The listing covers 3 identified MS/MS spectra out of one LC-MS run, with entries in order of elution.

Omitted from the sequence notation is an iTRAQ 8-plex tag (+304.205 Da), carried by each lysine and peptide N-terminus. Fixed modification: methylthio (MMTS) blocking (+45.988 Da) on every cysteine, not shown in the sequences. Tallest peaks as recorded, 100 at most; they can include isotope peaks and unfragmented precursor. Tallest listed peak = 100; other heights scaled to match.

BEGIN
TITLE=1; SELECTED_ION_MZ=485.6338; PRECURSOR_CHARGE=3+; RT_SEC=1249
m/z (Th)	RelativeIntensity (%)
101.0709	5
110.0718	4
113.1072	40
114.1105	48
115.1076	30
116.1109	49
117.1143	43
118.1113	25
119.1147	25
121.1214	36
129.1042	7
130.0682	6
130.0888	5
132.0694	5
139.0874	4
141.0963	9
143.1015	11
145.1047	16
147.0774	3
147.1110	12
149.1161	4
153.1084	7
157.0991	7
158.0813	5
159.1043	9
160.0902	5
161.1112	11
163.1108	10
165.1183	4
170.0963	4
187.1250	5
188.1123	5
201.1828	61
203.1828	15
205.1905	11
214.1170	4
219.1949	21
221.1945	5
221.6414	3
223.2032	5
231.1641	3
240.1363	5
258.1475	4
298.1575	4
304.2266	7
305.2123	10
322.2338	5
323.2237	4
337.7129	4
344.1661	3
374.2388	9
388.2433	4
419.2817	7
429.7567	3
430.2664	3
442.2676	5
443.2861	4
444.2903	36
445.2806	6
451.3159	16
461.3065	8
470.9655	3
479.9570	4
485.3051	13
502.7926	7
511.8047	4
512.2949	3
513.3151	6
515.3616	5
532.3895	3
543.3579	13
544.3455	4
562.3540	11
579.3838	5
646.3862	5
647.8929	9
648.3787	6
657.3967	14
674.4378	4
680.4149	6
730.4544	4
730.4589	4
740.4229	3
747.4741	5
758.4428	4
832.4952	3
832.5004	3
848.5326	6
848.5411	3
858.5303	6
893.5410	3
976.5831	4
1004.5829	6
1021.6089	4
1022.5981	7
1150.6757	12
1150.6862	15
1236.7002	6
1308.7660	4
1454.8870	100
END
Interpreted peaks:
451.32  y1 +K
579.38  y2 +Q
680.41  y3 +T
461.31  b1 +R
231.16  b1²⁺
674.44  b3 +VN
337.71  b3²⁺
388.24  b4²⁺ +T
1004.58  b6 +TQ
502.79  b6²⁺
562.35  y2-NH3
976.58  y6-H2O
543.36  b2-NH3
657.40  b3-NH3
758.44  b4-NH3
858.53  b5-H2O
429.76  b5-H2O²⁺
532.39  a2
479.96  prec-NH3³⁺
101.07  Q immonium
305.21  intact tag
113.11  reporter ion
114.11  reporter ion
115.11  reporter ion
116.11  reporter ion
117.11  reporter ion
118.11  reporter ion
119.11  reporter ion
121.12  reporter ion
Top candidate: RVNTTQK, high, 95%
Bonds covered: 5 of 6
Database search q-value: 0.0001
Source protein: Large ribosomal subunit protein uL4 (RPL4, P36578)
Residues: 114-120

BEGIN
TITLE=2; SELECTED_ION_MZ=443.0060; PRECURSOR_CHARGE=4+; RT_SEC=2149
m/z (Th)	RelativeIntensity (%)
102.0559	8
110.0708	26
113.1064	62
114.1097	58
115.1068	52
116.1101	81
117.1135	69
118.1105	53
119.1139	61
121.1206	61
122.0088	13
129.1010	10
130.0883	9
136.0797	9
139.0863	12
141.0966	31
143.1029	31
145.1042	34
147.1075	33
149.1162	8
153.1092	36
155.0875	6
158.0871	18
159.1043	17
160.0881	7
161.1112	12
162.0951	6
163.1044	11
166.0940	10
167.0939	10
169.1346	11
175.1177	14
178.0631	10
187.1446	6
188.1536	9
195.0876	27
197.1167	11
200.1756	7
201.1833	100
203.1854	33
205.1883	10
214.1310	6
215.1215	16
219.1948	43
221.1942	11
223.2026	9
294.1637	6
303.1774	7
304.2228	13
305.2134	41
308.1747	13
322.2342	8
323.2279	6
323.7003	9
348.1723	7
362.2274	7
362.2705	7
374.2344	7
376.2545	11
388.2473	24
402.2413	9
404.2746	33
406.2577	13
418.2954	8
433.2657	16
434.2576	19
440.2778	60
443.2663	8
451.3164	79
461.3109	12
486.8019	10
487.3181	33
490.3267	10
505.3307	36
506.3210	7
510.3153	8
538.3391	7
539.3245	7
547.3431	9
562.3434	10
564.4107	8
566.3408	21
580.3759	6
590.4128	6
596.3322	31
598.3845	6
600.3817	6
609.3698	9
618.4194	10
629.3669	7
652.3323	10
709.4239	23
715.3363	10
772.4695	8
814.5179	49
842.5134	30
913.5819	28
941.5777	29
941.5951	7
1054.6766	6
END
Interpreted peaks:
451.32  y1 +K
566.34  y2 +D
715.34  y3 +C
433.27  b1 +Q
323.70  b3²⁺ +GR
842.51  b5 +PV
941.58  b6 +V
1054.68  b7 +I
629.37  b3-NH3
814.52  a5
913.58  a6
305.21  intact tag
113.11  reporter ion
114.11  reporter ion
115.11  reporter ion
116.11  reporter ion
117.11  reporter ion
118.11  reporter ion
119.11  reporter ion
121.12  reporter ion
Top candidate: QGRPVVICDK, high, 90%
Bonds covered: 7 of 9
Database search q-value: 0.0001
Source protein: Glutamine--fructose-6-phosphate aminotransferase [isomerizing] 1 (GFPT1, Q06210)
Residues: 631-640

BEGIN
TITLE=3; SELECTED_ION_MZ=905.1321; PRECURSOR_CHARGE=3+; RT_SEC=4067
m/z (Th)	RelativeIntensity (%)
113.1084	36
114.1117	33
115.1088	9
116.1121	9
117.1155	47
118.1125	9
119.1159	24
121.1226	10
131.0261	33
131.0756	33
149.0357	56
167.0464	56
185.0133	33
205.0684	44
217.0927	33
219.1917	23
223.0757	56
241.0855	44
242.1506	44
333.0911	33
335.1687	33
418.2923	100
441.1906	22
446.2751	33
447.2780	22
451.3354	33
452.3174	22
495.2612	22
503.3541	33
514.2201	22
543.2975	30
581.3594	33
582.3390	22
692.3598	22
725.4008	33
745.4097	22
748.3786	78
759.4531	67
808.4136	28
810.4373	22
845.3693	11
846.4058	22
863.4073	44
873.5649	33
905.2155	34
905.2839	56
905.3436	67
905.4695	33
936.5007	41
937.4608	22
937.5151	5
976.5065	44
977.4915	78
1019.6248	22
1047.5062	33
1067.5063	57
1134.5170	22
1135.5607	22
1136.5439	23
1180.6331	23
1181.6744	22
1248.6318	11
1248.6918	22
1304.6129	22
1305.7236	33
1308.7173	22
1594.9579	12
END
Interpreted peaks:
446.28  y4
748.38  y7 +GMN
863.41  y8 +D
976.51  y9 +I
1047.51  y10 +A
418.29  b1 +I
581.36  b2 +Y
936.50  b5 +PEE
1180.63  b7 +MI
543.30  y5-NH3
113.11  reporter ion
114.11  reporter ion
115.11  reporter ion
116.11  reporter ion
117.12  reporter ion
118.11  reporter ion
119.12  reporter ion
121.12  reporter ion
Top candidate: IYPEEMIQTGISAIDGMNSIAR, high, 90%
Bonds covered: 9 of 21
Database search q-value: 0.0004
Source protein: V-type proton ATPase subunit B, brain isoform (ATP6V1B2, P21281)
Residues: 164-185

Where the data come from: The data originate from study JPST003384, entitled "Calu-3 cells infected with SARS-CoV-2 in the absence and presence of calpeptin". Sample species: Homo sapiens. Experimental condition: strain: Calu-3; material: cells. Protein cleavage by trypsin. Instrument of acquisition: TripleTOF 5600.